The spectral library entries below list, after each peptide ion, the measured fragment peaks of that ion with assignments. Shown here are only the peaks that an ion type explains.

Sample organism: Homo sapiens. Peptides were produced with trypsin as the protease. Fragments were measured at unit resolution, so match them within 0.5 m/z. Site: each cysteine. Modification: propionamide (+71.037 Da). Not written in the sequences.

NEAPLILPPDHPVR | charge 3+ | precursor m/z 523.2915
```
216.08/0.022 <a2>
226.04/0.090 <b2-H2O>
244.03/0.188 <b2>
298.05/0.028 <b3-NH3>
315.10/0.278 <b3>
409.33/0.316 <y7^2>
418.68/0.097 <y11^3>
442.34/0.057 <y12^3>
465.88/0.155 <y8^2>
508.33/0.030 <y4>
578.94/0.022 <y10^2>
627.37/1.000 <y11^2>
638.38/0.033 <b6>
734.33/0.032 <b7-NH3>
751.30/0.066 <b7>
817.40/0.090 <y7>
930.47/0.017 <y8>
1324.74/0.765 <y12>
```
P(correct): 99%